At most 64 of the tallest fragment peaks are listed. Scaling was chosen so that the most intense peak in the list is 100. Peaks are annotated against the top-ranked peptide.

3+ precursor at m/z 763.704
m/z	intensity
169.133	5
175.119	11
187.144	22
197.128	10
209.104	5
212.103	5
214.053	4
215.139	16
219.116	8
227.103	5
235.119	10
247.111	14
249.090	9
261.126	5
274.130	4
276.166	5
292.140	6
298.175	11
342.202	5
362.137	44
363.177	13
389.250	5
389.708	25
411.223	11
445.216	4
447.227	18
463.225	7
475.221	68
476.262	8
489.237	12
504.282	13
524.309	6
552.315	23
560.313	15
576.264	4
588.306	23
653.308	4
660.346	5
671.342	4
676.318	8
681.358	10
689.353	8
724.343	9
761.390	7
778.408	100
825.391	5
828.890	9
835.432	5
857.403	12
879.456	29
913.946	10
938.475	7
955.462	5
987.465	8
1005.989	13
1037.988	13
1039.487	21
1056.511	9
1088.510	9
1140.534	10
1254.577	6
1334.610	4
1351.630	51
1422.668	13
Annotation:
- 175.12: y1
- 187.14: a2
- 197.13: b2-18
- 209.10: internal HA
- 212.10: internal PN
- 215.14: b2
- 227.10: internal PE
- 235.12: internal PH
- 249.09: internal TM(+15.99)
- 261.13: internal M(+15.99)L
- 276.17: y2
- 292.14: internal GPH
- 298.18: b3-18
- 363.18: internal GPHA
- 389.25: y3
- 389.71: y6(2+)
- 445.22: b4-18
- 463.23: b4
- 552.32: y4
- 676.32: y11(2+)
- 681.36: y5
- 761.39: y6-17
- 778.41: y6
- 828.89: y14(2+)
- 857.40: y15(2+)
- 879.46: y7
- 913.95: y16(2+)
- 938.48: b9
- 955.46: y17-64(2+)
- 987.47: y17(2+)
- 1005.99: y18-64(2+)
- 1037.99: y18(2+)
- 1039.49: y8
- 1056.51: y19-64(2+)
- 1088.51: y19(2+)
- 1140.53: y9
- 1254.58: y10
- 1334.61: y11-17
- 1351.63: y11
- 1422.67: y12
ID: ITTM(+15.99)LGPHAPNTC(+57.02)TPEYLTR, 99%
Mods: oxidation on M4 and carbamidomethylation on C13
Matched intensity: 65%
Bond coverage: 18 of 19
Precursor neutral mass: 2288.090 Da

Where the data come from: Origin (species): Moorella thermoacetica ATCC 39073. Recorded for this sample: strain: ATCC 39073; material: spores; treatment: sporulation at 55 °C; medium: meat liver agar; extract: total spore protein extract. Protein cleavage by trypsin. Recorded with HCD fragmentation (instrument: Exactive Plus).